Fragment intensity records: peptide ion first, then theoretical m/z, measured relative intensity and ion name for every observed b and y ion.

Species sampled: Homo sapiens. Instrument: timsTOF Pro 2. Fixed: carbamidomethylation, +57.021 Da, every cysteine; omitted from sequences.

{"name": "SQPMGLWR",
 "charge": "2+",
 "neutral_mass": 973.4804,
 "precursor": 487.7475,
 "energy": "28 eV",
 "ions": [[361.1983, 17, "y2"], [444.1911, 26, "b4"], [474.2823, 17, "y3"], [531.3038, 43, "y4"], [662.3443, 31, "y5"], [759.3970, 100, "y6"], [887.4556, 5, "y7"]]}

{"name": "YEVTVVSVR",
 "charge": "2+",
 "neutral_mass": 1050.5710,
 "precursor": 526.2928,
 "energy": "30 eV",
 "ions": [[293.1132, 51, "b2"], [361.2194, 27, "y3"], [460.2878, 62, "y4"], [559.3562, 71, "y5"], [660.4039, 100, "y6"], [759.4723, 83, "y7"], [888.5149, 18, "y8"]]}

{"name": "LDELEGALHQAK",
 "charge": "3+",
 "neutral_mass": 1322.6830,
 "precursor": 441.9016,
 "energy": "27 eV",
 "ions": [[346.2085, 58, "y3"], [358.1609, 32, "b3"], [362.7086, 79, "y7²⁺"], [483.2674, 50, "y4"], [483.7720, 63, "y9²⁺"], [596.3515, 61, "y5"], [605.8068, 72, "y11²⁺"], [657.3090, 46, "b6"], [667.3886, 100, "y6"], [724.4100, 93, "y7"], [853.4526, 93, "y8"], [966.5367, 39, "y9"]]}

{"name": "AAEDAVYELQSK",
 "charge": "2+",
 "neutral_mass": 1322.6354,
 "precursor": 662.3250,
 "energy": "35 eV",
 "ions": [[362.2034, 40, "y3"], [387.1510, 43, "b4"], [458.1881, 40, "b5"], [475.2875, 67, "y4"], [557.2566, 39, "b6"], [604.3301, 30, "y5"], [720.3199, 23, "b7"], [767.3934, 100, "y6"], [866.4618, 56, "y7"], [937.4989, 30, "y8"], [962.4465, 27, "b9"], [1052.5259, 30, "y9"], [1181.5685, 26, "y10"]]}